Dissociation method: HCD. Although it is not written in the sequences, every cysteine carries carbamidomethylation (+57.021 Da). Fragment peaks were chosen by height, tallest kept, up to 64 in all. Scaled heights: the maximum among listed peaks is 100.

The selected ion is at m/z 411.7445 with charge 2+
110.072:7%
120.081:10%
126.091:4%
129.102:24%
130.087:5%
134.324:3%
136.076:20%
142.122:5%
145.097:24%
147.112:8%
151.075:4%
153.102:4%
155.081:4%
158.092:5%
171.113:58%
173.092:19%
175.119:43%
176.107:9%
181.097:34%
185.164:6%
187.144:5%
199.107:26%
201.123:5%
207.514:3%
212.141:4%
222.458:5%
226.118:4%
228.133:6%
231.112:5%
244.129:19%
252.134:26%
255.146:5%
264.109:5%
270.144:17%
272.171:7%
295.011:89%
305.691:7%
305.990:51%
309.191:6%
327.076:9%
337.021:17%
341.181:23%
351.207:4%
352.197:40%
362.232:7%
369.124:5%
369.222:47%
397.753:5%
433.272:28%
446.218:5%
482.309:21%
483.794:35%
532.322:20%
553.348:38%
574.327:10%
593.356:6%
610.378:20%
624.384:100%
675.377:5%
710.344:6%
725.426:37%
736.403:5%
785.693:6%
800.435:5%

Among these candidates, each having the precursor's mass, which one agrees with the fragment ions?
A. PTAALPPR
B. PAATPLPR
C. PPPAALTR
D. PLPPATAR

Answer: A (PTAALPPR). Matched b and y ions stand at 10 for A, 5 for B, 2 for C and 2 for D.

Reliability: 99%
Fragment ions:
145.097	internal TA-CO
155.081	internal TA-H2O
158.092	y1-NH3
171.113	a2
173.092	internal TA
175.119	y1
181.097	b2-H2O
199.107	b2
226.118	internal TAA-H2O
244.129	internal TAA
252.134	b3-H2O
255.146	y2-NH3
270.144	b3
272.171	y2
341.181	b4
352.197	y3-NH3
369.222	y3
482.309	y4
553.348	y5
624.384	y6
725.426	y7